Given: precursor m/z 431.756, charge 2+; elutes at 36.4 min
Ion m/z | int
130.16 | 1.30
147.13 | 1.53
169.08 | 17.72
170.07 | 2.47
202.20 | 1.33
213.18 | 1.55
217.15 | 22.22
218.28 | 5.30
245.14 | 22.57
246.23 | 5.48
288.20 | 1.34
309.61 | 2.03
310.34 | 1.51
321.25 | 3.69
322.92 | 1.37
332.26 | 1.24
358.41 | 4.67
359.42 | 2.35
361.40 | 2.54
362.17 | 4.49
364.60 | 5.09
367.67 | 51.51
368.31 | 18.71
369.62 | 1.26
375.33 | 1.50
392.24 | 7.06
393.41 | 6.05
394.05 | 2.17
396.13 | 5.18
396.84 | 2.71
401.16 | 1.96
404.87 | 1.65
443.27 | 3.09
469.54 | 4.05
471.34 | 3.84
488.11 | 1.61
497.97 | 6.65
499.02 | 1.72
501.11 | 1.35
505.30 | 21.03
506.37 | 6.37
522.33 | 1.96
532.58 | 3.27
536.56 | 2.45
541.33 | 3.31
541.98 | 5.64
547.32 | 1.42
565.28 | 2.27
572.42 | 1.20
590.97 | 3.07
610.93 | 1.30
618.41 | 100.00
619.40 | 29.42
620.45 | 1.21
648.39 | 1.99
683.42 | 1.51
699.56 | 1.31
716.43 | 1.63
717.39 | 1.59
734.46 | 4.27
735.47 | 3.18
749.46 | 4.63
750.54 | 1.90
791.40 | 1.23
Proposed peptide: LMIIASSK
Assignment confidence: near certain, 99%
Also possible: none found
Calculated monoisotopic mass: 861.4994 Da; Intensity explained: 51%; Order not shown by the fragments: S6-K8
Ion assignments:
  217.15 a2 or y2-NH3
  245.14 b2
  321.25 y3
  392.24 y4
  471.34 b4
  505.30 y5
  506.37 y5+i
  618.41 y6
  619.40 y6+i
  749.46 y7
  750.54 y7+i

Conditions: organism=Sus scrofa domesticus. Sample conditions: strain: Pietrain; material: ejaculated spermatozoa; health: mature fertile; fraction: gel band 3; extract: SDS extraction, SDS-PAGE in-gel tryptic digest. Proteins were digested with trypsin. Fragmentation by CID; spectra measured on LTQ Orbitrap Velos. Low-resolution MS/MS; allow 0.5 m/z on fragment masses.